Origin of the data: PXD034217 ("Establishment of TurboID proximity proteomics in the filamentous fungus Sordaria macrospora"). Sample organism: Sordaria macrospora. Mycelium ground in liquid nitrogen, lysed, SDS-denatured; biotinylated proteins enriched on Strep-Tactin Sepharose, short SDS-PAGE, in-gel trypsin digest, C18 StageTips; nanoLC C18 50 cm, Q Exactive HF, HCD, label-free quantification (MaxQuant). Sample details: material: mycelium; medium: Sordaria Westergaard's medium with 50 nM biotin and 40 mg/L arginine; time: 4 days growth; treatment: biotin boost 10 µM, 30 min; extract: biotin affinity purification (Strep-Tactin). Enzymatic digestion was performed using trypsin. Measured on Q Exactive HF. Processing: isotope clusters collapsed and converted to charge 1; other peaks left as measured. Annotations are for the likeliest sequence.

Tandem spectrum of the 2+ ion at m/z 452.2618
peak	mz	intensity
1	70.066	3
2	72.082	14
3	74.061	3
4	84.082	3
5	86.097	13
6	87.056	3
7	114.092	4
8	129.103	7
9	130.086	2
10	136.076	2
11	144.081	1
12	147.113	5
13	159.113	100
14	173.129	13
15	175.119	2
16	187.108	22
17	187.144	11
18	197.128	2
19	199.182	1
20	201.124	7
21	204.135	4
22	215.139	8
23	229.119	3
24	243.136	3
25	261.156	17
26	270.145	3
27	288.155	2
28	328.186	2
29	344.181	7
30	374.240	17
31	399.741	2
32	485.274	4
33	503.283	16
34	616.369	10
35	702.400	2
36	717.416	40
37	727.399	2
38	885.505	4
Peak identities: 147.11 (y1); 204.14 (y2); 261.16 (y3); 374.24 (y4); 503.28 (y5); 616.37 (y6); 717.42 (y7); 187.11 (b2); 288.16 (b3); 129.10 (y1-H2O); 130.09 (y1-NH3); 485.27 (y5-H2O); 399.74 (y8-H2O++); 270.15 (b3-H2O); 159.11 (a2); 173.13 (internal VT-CO); 187.14 (internal TL-CO); 197.13 (internal TL-H2O); 201.12 (internal VT); 215.14 (internal TL); 243.14 (internal LE); 344.18 (internal TLE); 72.08 (V immonium); 74.06 (T immonium); 84.08 (K-NH3 immonium); 86.10 (L/I immonium)
Proposed sequence: SVTLELGGK [0.99]
Mods: none
Chemical formula: C39H70N10O14
Precursor mass error: +1.9 ppm
Intensity explained: 92%
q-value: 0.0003
Protein's organism: Sordaria macrospora